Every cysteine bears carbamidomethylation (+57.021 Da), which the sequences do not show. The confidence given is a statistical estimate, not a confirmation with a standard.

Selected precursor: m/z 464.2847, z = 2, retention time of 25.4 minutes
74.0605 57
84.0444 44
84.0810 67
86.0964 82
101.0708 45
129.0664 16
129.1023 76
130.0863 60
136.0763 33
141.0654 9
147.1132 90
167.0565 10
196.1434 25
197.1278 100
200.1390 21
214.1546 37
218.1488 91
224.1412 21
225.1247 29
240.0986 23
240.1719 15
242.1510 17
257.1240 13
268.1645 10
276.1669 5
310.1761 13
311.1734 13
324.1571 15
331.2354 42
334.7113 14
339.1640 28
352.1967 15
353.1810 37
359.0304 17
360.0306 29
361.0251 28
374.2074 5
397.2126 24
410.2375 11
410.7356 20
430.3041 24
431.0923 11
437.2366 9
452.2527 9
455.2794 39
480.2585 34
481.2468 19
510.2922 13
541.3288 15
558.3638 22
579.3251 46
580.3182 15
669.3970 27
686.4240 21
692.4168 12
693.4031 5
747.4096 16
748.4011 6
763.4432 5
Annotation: 218.1488 is y2, 147.1132 is y1, 86.0964 is immonium L/I, 129.1023 is y1-H2O, 84.0810 is immonium K-NH3, 130.0863 is y1-NH3, 579.3251 is b5-H2O, 101.0708 is a1, 84.0444 is immonium Q-NH3, 331.2354 is y3, 455.2794 is parent-H2O++, 353.1810 is b3-NH3, 214.1546 is a2, 480.2585 is b4-H2O, 225.1247 is b2-NH3, 669.3970 is y6-NH3, 430.3041 is y4, 558.3638 is y5, 224.1412 is b2-H2O, 686.4240 is y6, 200.1390 is y2-H2O, 481.2468 is b4-NH3, 242.1510 is b2, 352.1967 is b3-H2O, 257.1240 is QQ internal, 692.4168 is b6-H2O, 763.4432 is b7-H2O
Best candidate: QLQQVIAK
Confidence: 99%
Alternatives: none close
Formula: C41H74N12O12
Precursor error: -0.1 ppm
Share of listed intensity explained: 63%
Bond coverage: 6 of 7
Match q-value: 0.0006
Neutral mass: 926.555 Da

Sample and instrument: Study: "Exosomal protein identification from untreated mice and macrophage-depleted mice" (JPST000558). Species sampled: Mus musculus. Recorded for this sample: material: plasma-derived exosomes; treatment: macrophage depletion. Enzyme: trypsin. Analysis was carried out on Q Exactive.